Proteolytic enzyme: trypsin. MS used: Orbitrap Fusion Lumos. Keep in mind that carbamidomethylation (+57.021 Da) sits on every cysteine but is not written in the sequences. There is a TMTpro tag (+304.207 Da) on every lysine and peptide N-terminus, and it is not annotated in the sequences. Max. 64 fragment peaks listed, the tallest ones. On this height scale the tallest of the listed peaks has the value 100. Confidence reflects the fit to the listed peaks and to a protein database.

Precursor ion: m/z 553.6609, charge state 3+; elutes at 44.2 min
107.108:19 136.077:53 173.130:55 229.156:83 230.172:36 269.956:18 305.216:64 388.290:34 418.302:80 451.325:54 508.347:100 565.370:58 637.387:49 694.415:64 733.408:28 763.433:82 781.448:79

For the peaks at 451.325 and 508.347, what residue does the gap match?
The gap comes to 57.022. The residue that fits is glycine (G), residue mass 57.021.

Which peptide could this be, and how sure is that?
  LFESIQEGK (confidence 0.99)

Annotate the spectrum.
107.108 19 unknown
136.077 53 unknown
173.130 55 unknown
229.156 83 unknown
230.172 36 unknown
269.956 18 unknown
305.216 64 cleaved tag
388.290 34 unknown
418.302 80 b1
451.325 54 y1
508.347 100 y2
565.370 58 b2
637.387 49 y3
694.415 64 b3
733.408 28 unknown
763.433 82 b4-H2O
781.448 79 b4

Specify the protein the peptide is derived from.
MAP kinase-interacting serine/threonine-protein kinase 2 (Mknk2, Q8CDB0), residues 318 to 326; number of other genes with the same peptide: 1.

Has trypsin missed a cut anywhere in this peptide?
There are none.

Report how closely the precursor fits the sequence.
m/z (calc) = 553.6585; error = +4.4 ppm.